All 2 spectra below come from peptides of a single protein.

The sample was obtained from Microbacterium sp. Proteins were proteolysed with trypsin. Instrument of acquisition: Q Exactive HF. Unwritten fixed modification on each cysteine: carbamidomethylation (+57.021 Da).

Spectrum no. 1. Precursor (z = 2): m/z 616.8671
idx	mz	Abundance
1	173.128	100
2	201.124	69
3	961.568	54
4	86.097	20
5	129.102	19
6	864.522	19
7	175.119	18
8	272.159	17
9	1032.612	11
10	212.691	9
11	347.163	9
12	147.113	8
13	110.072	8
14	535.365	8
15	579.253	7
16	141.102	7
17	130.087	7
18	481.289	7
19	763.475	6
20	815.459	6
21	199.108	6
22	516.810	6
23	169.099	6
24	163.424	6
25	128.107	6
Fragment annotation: a2 173.128 | b2 201.124 | y8 961.568 | imm L/I 86.097 | y1-H2O 129.102 | y7 864.522 | b3 272.159 | y9 1032.612 | y1 147.113 | y4 535.365 | internal AP-CO 141.102 | y1-NH3 130.087 | y8²⁺ 481.289 | y6 763.475 | internal PT 199.108 | y9²⁺ 516.810 | internal AP 169.099
Rank 1: TVAPTLDKFLK
ID confidence: 0.99
Could also be: none

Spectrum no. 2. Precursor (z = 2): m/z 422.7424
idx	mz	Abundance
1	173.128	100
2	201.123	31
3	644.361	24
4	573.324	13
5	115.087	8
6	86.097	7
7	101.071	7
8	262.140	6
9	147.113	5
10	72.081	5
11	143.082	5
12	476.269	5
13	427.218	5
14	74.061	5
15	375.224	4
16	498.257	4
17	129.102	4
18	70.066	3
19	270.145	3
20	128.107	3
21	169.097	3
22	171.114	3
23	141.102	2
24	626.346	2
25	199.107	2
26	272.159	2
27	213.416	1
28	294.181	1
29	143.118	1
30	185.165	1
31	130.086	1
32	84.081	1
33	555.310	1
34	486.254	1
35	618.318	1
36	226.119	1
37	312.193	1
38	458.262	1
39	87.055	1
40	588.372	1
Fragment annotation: a2 173.128 | b2 201.123 | y6 644.361 | y5 573.324 | imm L/I 86.097 | y2 262.140 | y1 147.113 | imm V 72.081 | y4 476.269 | internal PTLD 427.218 | a1 74.061 | y3 375.224 | y1-H2O 129.102 | imm P 70.066 | internal APT 270.145 | internal AP 169.097 | internal VA 171.114 | internal AP-CO 141.102 | y6-H2O 626.346 | internal PT 199.107 | b3 272.159 | internal PTL-H2O 294.181 | internal VA-CO 143.118 | y1-NH3 130.086 | imm K-NH3 84.081 | y5-H2O 555.310 | internal PTL 312.193 | y4-H2O 458.262
Rank 1: TVAPTLDK
ID confidence: 0.99
Could also be: none

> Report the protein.
30S ribosomal protein S6 (rpsF, A0ACD4B662, Microbacterium maritypicum).

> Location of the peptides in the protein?
TVAPTLDK (19-26), TVAPTLDKFLK (19-29).

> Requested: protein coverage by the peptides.
They cover 9% of the protein, 11 of its 122 residues.